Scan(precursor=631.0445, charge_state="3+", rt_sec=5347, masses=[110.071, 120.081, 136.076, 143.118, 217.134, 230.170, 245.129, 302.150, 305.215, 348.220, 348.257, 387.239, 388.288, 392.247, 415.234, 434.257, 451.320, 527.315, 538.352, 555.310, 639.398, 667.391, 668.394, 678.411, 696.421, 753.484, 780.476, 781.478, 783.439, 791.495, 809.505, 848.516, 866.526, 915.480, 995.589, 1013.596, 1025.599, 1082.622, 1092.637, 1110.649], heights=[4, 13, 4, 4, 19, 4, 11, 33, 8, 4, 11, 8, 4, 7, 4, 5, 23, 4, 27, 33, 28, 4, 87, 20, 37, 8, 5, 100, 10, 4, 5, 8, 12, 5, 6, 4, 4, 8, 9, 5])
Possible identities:
* [+304.2071]-SYIIPFGLGTSK[+304.2071] | secure, 99%
Calculated monoisotopic mass: 1890.1112 Da; Cleavages seen: 11 of 11
Peak assignments:
120.081 immonium F
136.076 immonium Y
217.134 internal PF-CO
245.129 internal PF
302.150 internal PFG
305.215 tag ion
392.247 b1
415.234 internal IPFG
451.320 y1
527.315 a2
538.352 y2
555.310 b2
639.398 y3
668.394 b3
678.411 y4-H2O
696.421 y4
753.484 a4
781.478 b4
791.495 y5-H2O
809.505 y5
848.516 y6-H2O
866.526 y6
995.589 y7-H2O
1013.596 y7
1025.599 b6
1082.622 b7
1092.637 y8-H2O
1110.649 y8

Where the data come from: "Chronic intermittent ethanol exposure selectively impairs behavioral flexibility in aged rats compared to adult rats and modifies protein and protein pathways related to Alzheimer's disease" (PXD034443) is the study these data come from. The sample was obtained from Rattus norvegicus. Experimental condition: material: hippocampus; time: aged (70 weeks old at start); tmt mix: ethanol gavage and water gavage rats; fraction: 1. Protease used: trypsin. Note that the instrument was Q Exactive HF.